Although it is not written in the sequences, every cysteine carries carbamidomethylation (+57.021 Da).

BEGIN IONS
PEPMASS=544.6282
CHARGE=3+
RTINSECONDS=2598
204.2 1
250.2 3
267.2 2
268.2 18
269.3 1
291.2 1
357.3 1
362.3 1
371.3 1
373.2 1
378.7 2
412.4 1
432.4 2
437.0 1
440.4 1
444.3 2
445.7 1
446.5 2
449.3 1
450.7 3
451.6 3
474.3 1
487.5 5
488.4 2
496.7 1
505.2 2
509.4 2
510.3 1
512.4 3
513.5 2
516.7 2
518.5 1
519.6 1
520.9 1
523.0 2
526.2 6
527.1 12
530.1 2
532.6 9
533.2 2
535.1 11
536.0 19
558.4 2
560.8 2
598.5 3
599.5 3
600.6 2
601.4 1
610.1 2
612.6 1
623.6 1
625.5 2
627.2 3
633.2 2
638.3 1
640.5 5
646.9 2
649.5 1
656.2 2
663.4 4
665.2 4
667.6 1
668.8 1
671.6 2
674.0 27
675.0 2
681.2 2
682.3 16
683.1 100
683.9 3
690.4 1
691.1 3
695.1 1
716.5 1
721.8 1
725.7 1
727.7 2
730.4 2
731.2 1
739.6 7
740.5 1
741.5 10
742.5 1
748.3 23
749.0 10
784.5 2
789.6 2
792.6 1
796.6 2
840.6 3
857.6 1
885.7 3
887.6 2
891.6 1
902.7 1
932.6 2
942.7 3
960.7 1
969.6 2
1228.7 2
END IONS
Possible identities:
#1 K[+8.0142]DQFK[+8.0142]EVTQEDLK[+8.0142]	0.99
Monoisotopic mass: 1630.8628 Da
Precursor mass error: -0.0 ppm
Intensity explained: 50%
Bond coverage: 10 of 12
Source protein: Alkyl hydroperoxide reductase C (ahpC, P0A0B5)
Residues: 20-32
Species: Staphylococcus aureus
Ion assignments: {"268.2": "y2", "512.4": "y4", "527.1": "b4", "627.2": "y10^2+", "640.5": "y5", "663.4": "b5", "674.0": "b11-18^2+", "683.1": "b11^2+", "691.1": "y11^2+", "741.5": "y6", "742.5": "y6 isotope", "748.3": "y12^2+", "840.6": "y7", "969.6": "y8"}

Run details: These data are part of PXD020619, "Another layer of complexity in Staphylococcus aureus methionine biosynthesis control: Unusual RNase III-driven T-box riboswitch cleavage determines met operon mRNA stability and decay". The sample was obtained from Staphylococcus aureus subsp. aureus str. Newman. Proteolysis: trypsin. Spectra were acquired by CID fragmentation. Fragment tolerance: 0.5 m/z.